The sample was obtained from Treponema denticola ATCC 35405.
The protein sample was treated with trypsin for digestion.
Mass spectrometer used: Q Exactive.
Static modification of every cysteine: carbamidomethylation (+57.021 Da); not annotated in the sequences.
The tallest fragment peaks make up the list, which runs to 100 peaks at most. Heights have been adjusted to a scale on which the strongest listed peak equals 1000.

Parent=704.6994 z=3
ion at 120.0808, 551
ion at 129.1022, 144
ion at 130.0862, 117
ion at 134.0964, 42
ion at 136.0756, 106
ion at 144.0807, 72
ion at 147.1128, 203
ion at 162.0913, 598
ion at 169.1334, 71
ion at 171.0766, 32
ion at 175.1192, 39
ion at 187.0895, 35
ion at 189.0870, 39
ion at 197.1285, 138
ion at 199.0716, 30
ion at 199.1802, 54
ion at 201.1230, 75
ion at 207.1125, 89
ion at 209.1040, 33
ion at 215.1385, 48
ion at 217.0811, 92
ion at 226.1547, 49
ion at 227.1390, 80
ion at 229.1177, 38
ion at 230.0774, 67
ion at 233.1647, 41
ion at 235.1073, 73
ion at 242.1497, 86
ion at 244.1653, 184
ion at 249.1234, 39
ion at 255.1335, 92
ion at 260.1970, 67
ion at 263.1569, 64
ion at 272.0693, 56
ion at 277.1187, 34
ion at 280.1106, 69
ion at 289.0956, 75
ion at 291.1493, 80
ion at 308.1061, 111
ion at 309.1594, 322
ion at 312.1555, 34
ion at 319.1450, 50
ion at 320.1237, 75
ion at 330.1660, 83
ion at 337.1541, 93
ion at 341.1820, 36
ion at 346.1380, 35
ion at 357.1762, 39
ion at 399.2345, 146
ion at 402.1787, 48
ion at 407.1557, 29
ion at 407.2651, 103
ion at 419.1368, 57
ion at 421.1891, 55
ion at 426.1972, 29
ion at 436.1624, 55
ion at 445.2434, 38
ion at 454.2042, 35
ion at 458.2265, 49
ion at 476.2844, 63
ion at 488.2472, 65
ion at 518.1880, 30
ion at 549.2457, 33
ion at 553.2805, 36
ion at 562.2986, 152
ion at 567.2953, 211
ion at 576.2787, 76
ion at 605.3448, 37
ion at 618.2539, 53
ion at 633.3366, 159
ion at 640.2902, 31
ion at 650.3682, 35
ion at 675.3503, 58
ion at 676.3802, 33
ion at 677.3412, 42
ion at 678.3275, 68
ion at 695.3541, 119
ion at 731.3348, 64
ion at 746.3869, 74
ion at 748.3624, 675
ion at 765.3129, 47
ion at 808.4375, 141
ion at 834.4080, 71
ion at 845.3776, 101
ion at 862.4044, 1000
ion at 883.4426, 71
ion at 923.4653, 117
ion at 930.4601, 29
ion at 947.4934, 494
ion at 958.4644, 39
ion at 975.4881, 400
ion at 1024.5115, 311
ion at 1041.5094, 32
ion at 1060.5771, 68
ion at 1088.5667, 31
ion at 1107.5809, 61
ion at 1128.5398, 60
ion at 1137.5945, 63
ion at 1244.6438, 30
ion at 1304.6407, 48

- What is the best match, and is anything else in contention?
  RIEYADNLITDIQCFIK (almost certain)

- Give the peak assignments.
  120.0808  F immonium
129.1022  y(1)-H2O
130.0862  y(1)-NH3
136.0756  Y immonium
147.1128  y(1)
189.0870  TD-CO internal
197.1285  IT-H2O internal
199.0716  TD-H2O internal
201.1230  DI-CO internal
207.1125  YA-CO internal
215.1385  IT internal
217.0811  TD internal
229.1177  DI internal
230.0774  DN internal
235.1073  YA internal
242.1497  IQ internal
260.1970  y(2)
280.1106  CF-CO internal
289.0956  QC internal
308.1061  CF internal
312.1555  ITD-H2O internal
330.1660  ITD internal
357.1762  DIQ internal
399.2345  b(3)
402.1787  IQC internal
407.2651  y(3)
421.1891  CFI internal
436.1624  QCF internal
458.2265  TDIQ internal
488.2472  b(8) 2+
549.2457  IQCF internal
562.2986  b(4)
567.2953  y(4)
633.3366  b(5)
678.3275  y(5)-NH3
695.3541  y(5)
731.3348  b(6)-NH3
748.3624  b(6)
808.4375  y(6)
834.4080  a(7)
845.3776  b(7)-NH3
862.4044  b(7)
923.4653  y(7)
947.4934  a(8)
958.4644  b(8)-NH3
975.4881  b(8)
1024.5115  y(8)
1060.5771  a(9)
1088.5667  b(9)
1137.5945  y(9)
1304.6407  b(11)

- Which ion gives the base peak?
  Peak at m/z 862.4044, assigned b(7): the first 7 residues (RIEYADN), charge 1+.

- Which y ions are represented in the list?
  y1, y2, y3, y4, y5, y6, y7, y8 and y9.

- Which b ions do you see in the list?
  b3, b4, b5, b6, b7, b8, b9 and b11.

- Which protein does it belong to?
  Ribosomal subunit interface protein, putative (TDE_1296, Q73N60), residues 26 to 42.